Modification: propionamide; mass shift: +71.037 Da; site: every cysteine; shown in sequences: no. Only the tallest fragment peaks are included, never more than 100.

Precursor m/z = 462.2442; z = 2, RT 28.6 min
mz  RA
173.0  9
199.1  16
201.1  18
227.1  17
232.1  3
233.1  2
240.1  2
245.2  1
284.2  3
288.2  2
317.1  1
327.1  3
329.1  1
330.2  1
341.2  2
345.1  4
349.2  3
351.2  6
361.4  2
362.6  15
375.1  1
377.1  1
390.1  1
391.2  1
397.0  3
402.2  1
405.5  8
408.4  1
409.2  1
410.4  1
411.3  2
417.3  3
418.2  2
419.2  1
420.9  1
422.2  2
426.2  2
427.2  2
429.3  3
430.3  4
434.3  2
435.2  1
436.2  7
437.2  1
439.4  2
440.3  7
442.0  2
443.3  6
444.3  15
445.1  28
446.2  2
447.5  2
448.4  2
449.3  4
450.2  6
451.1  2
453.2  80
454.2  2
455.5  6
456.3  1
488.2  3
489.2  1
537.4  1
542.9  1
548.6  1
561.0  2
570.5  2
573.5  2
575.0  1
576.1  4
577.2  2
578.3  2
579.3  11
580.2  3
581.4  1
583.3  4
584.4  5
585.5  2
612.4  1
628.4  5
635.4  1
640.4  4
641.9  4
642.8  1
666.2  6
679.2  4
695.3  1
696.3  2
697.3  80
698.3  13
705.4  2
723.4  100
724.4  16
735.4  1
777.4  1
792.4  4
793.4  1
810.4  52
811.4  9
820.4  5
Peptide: ISGSIN[Deamidated]GFK - 99%
Modified residues: deamidation on N6 | Molecular formula: C41H66N10O14 | Theoretical neutral mass: 922.4760 Da | Mass error: -2.3 ppm | Backbone bonds with an ion: 5 of 8 | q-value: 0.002 | Order not fixed by the main ion series: I5-N6, G7-K9
Interpreted peaks: 173.0 a2 | 201.1 b2 | 240.1 b3-H2O | 327.1 b4-H2O | 345.1 b4 | 351.2 y3 | 362.6 y7(2+) | 440.3 b5-H2O | 453.2 precursor-H2O(2+) | 579.3 y5 | 580.2 y5 M+1 | 666.2 y6 | 723.4 y7 | 724.4 y7 M+1 | 792.4 y8-H2O | 793.4 y8-H2O M+1 | 810.4 y8 | 811.4 y8 M+1

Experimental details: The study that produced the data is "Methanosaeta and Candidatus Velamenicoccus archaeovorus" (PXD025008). The sample: run type: fraction series; organism: Methanosaeta and Candidatus Velamenicoccus archaeovorus (enrichment culture); material: cells; medium: methanogenic medium with limonene as carbon source; extract: 10 000 S pellet (10kS cells); fraction: gel slice 02. Proteins were proteolysed with trypsin. Tandem mass spectra were obtained on LTQ Orbitrap Velos by means of CID fragmentation. Fragments were measured at unit resolution, so match them within 0.5 m/z.